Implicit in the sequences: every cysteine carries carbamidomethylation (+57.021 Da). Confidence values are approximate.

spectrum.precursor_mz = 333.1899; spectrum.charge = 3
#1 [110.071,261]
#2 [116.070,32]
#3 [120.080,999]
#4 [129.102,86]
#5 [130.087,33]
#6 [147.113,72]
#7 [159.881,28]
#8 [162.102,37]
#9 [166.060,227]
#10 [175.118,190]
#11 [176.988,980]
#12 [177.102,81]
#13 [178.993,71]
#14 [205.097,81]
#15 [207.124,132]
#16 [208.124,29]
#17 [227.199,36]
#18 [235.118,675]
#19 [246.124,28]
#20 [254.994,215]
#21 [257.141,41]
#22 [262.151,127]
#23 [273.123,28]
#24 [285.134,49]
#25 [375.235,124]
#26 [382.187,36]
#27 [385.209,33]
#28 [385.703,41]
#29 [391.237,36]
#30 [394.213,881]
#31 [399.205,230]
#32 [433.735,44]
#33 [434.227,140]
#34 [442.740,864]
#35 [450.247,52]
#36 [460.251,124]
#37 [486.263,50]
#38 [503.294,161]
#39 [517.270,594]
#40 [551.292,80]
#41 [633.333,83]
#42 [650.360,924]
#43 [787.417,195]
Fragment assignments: {"F immonium": 120.080, "y5": 650.360, "y6^2": 394.213, "y7^2": 442.740, "int. PH": 235.118, "H immonium": 110.071, "y6": 787.417, "y1": 175.118, "y4": 503.294, "y7-NH3^2": 434.227, "int. PH-CO": 207.124, "y2": 262.151, "y3": 375.235, "y5-NH3": 633.333, "y4-NH3": 486.263, "int. HF": 285.134, "y7-H2O^2": 433.735, "int. HF-CO": 257.141, "y6-NH3^2": 385.703, "int. PHF": 382.187, "y6-H2O^2": 385.209}
Candidate: LPHFQLSR (99%)
Modifications: none; Theoretical neutral mass: 996.5505 Da; Error: -2.6 ppm; Cleavages seen: 7 of 7; From protein: Transmembrane protein 33 isoform X1 (Tmem33, A0A9J7F2X2); Location: 74-81; Protein's organism: Cricetulus griseus; Measured neutral mass: 996.548 Da

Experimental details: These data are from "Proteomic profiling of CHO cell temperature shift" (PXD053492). Sample: Cricetulus griseus. Conditions of this sample: strain: CHO-K1 (monoclonal antibody producing); material: cells; medium: SFM-II; treatment: temperature shift to 31 °C. Proteolysis was carried out with trypsin. Spectra were acquired by HCD fragmentation; the instrument was Orbitrap Eclipse.